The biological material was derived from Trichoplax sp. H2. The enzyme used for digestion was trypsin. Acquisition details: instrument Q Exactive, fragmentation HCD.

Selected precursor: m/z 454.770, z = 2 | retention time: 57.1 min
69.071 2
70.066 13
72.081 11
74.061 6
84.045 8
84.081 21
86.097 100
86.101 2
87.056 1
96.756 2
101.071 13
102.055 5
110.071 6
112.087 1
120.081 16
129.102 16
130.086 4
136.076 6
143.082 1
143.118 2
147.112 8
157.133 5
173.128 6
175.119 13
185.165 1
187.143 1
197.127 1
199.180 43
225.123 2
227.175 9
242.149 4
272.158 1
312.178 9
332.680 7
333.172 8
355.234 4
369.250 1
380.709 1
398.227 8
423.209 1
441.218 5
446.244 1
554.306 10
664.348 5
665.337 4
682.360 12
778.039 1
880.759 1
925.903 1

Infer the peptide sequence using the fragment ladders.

The 2+ precursor at m/z 454.770 corresponds to a neutral mass of 907.525 Da.

y series, read from the C-terminus, starting from water plus a proton (19.018):
y1 175.119: +156.101 = R
y2 312.178: +137.059 = H
y3 441.218: +129.040 = E
y4 554.306: +113.088 = L/I
y5 682.360: +128.054 = Q
Remaining mass between the last y ion and MH+: 226.17 = tentatively L/I + L/I

b series, N-terminal end first, starting from the mass of a proton (1.007):
b2 227.175: +226.168 = tentatively L/I + L/I
b3 355.234: +128.059 = Q

Reading, N- to C-terminus: (226.168 Da)QLEHR (unresolved stretches are given as masses). Each L may be isoleucine.

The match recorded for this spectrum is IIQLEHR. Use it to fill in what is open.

II accounts for the 226.168 gap (calc. 226.168).
Calculated mass 907.524 Da; observed 907.525 Da.

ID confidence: confident
Fragment assignments: 84.045 = imm(E-H2O) | 86.097 = imm(L/I) | 101.071 = imm(Q) | 102.055 = imm(E) | 110.071 = imm(H) | 112.087 = imm(R-NH3) | 175.119 = y1 | 199.180 = a2 | 227.175 = b2 | 242.149 = int(IQ) | 312.178 = y2 | 332.680 = y5-H2O^2 | 333.172 = y5-NH3^2 | 355.234 = b3 | 398.227 = y6^2 | 423.209 = y3-H2O | 441.218 = y3 | 554.306 = y4 | 664.348 = y5-H2O | 665.337 = y5-NH3 | 682.360 = y5